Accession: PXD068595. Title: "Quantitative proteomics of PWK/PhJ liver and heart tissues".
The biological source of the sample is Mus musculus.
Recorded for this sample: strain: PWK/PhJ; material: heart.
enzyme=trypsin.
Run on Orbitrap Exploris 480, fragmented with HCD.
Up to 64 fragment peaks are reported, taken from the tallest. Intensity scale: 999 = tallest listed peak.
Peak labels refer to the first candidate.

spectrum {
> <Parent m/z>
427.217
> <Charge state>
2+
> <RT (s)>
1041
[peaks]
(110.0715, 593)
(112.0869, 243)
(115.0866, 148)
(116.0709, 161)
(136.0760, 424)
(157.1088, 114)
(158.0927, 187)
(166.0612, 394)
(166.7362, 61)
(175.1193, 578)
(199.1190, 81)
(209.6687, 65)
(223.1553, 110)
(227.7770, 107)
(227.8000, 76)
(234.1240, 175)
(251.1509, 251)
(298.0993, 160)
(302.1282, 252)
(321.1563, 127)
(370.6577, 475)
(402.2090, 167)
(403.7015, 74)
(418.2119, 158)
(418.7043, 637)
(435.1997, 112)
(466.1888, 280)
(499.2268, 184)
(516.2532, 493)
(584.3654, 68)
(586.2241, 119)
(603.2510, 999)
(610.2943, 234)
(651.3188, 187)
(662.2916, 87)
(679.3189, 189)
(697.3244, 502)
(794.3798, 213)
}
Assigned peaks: y_1 +R = 175.1193, y_5 = 610.2943, y_6 +S = 697.3244, b_4 = 402.2090, b_5 +N = 516.2532, b_6 +Y = 679.3189, y_1-H2O = 157.1088, y_1-NH3 = 158.0927, y_2-NH3 = 321.1563, y_3-NH3 = 435.1997, b_5-NH3 = 499.2268, b_6-NH3 = 662.2916, a_6 = 651.3188, parent-H2O++ = 418.2119, parent-NH3++ = 418.7043, R-NH3 immonium = 112.0869, Y immonium = 136.0760
Assignment: RSSANYR 0.99
Modified residues: none | Molecular formula: C34H56N14O12 | Theoretical neutral mass: 852.4202 Da | Intensity explained: 49% | Bonds covered: 5 of 6 | From protein: Troponin I, cardiac muscle (Tnni3, P48787) | Protein positions: 22-28 | Residues whose order the peaks leave open: S3-A4